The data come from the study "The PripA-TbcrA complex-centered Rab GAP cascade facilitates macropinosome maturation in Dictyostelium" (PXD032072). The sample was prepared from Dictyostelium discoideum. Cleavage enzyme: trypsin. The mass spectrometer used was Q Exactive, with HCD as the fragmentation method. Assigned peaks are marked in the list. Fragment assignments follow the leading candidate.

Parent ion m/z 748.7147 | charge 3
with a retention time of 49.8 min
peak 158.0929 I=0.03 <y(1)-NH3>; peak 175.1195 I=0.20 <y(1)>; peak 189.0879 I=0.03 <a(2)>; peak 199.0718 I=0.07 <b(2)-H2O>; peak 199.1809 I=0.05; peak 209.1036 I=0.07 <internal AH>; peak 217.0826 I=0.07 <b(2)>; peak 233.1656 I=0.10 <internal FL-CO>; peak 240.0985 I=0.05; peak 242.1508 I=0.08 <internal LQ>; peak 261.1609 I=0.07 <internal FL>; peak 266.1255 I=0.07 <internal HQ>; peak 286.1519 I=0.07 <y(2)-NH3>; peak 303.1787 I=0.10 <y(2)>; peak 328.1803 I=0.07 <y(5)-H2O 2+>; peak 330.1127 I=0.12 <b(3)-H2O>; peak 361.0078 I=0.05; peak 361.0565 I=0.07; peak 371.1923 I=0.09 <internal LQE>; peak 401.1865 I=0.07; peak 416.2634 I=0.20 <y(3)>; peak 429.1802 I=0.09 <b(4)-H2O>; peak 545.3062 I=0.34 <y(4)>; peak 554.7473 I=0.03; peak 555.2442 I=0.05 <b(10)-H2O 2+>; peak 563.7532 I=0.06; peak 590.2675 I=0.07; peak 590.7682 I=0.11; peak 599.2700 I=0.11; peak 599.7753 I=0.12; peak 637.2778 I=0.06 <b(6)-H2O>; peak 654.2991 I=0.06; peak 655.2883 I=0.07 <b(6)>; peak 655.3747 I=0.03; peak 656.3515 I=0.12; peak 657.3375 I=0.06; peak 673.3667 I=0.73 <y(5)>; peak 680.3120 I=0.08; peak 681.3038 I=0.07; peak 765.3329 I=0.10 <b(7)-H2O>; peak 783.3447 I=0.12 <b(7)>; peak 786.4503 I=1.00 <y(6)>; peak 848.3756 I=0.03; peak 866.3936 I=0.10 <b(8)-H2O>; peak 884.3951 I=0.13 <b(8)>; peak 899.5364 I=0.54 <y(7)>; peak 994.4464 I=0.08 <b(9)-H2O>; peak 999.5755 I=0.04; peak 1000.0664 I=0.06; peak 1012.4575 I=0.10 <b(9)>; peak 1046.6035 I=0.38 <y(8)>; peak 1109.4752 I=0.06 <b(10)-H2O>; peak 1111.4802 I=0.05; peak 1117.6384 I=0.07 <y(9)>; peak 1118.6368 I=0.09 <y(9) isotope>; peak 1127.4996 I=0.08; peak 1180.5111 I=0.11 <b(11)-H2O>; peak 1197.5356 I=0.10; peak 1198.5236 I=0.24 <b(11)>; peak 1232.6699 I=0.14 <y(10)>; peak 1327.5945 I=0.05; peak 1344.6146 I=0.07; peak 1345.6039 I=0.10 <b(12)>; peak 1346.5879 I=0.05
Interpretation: ESMVAHQTQN[Deamidated]AFLLQEIQR (prob. 90%)
Modifications: deamidation on N10; Calculated mass: 2243.1005 Da; Error: +9.7 ppm; Share of listed intensity explained: 78%; Protein: PH domain-containing protein DDB_G0275795 (DDB_G0275795, Q1ZXL0); Organism: Dictyostelium discoideum; Observed mass: 2243.122 Da